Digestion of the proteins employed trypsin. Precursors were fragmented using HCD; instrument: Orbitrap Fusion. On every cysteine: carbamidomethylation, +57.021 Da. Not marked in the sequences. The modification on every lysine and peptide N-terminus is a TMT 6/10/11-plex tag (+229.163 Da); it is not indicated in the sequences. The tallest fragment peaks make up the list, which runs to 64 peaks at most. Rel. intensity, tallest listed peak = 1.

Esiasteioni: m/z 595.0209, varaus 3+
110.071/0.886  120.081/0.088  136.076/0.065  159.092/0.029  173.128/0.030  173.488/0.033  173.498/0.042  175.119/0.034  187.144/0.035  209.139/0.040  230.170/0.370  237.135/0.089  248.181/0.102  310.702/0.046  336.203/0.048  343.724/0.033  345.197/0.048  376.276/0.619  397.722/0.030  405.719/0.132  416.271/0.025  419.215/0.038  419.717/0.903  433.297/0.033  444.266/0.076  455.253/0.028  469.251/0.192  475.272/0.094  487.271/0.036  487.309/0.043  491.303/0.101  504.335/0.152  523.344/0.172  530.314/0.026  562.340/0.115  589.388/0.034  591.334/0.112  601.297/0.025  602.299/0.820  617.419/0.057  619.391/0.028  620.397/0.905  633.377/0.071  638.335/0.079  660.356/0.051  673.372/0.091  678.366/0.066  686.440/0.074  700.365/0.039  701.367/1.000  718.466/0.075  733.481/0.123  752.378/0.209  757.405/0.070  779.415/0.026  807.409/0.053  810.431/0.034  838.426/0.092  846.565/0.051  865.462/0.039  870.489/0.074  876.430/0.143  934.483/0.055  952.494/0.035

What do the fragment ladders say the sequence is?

The precursor at m/z 595.0209, charge 3+, has a neutral mass of 1782.041 Da.

Reading the y ions from the C-terminus, with water plus a proton (19.018) as the start:
y1 376.276: +357.258 = K(+229.16)
y2 523.344: +147.068 = F
y3 620.397: +97.053 = P
y4 733.481: +113.084 = L/I
y5 846.565: +113.084 = L/I
Mass difference, last y ion to MH+: 936.48 = a gap, left open

b fragments, read from the N-terminus, starting with one proton (1.007):
b 487.271: +486.264 = a gap, perhaps A + W, or C(+57.02) + P, or E + Q, after taking off the terminal +229.16
b 602.299: +115.028 = D
b 701.367: +99.068 = V
b 838.426: +137.059 = H

The complement of y 846.565 lies 99.06 from b 838.426: V

Together the steps give [486.264 Da]DVHVLLPFK, with each open stretch written as its mass. Any L could be I.

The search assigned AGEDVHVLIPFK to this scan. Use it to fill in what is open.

486.264: [TMT6plex]-AGE, 486.264 by calculation
Its calculated mass is 1782.045 Da, and the precursor gives 1782.041.

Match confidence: almost certain, 99%
Identified fragments: 110.071 = immonium H | 120.081 = immonium F | 209.139 = internal-VH-CO | 230.170 = cleaved tag | 237.135 = internal-VH | 310.702 = y3²⁺ | 336.203 = internal-VHV | 376.276 = y1 | 419.717 = b6²⁺ | 469.251 = b7²⁺ | 487.271 = b3 | 523.344 = y2 | 602.299 = b4 | 620.397 = y3 | 673.372 = a5 | 701.367 = b5 | 733.481 = y4 | 810.431 = a6 | 838.426 = b6 | 846.565 = y5